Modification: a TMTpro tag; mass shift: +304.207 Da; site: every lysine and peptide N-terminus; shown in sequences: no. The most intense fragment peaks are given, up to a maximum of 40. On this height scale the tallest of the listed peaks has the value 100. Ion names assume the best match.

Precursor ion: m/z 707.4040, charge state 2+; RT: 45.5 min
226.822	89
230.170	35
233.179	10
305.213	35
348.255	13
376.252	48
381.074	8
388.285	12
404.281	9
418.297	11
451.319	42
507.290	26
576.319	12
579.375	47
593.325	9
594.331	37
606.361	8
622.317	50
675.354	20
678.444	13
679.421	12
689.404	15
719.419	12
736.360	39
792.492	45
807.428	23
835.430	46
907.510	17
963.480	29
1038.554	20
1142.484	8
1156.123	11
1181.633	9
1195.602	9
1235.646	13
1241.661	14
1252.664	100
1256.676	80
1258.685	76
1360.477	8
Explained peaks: 622.317 b3, 376.252 b1, 579.375 y2, 835.430 b5, 792.492 y4, 451.319 y1, 736.360 b4, 305.213 whole tag, 963.480 b6, 507.290 b2, 807.428 a5, 1038.554 y6, 907.510 y5, 678.444 y3, 348.255 a1
Peptide matches:
1. AMDNVQK [0.99]
Molecular formula: C48[13C]14H106N12[15N]4O18S
Calculated monoisotopic mass: 1412.7943 Da
Precursor error: -0.6 ppm
Share of listed intensity explained: 44%
Bond coverage: 6 of 6
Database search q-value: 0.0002
Precursor neutral mass: 1412.793 Da
Order taken from the database: none

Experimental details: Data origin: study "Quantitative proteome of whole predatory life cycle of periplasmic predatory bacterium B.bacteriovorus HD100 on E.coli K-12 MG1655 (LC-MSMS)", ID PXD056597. The analysed material came from Bdellovibrio bacteriovorus HD100. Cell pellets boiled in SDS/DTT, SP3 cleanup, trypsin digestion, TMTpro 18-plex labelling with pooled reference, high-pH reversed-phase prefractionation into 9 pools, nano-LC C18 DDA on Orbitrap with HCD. Experimental condition: strain: HD100 and K-12 MG1655; material: cell pellet; genotype: wild type; medium: Ca/HEPES buffer. Digestion enzyme: trypsin. Note that the instrument was Orbitrap Fusion Lumos.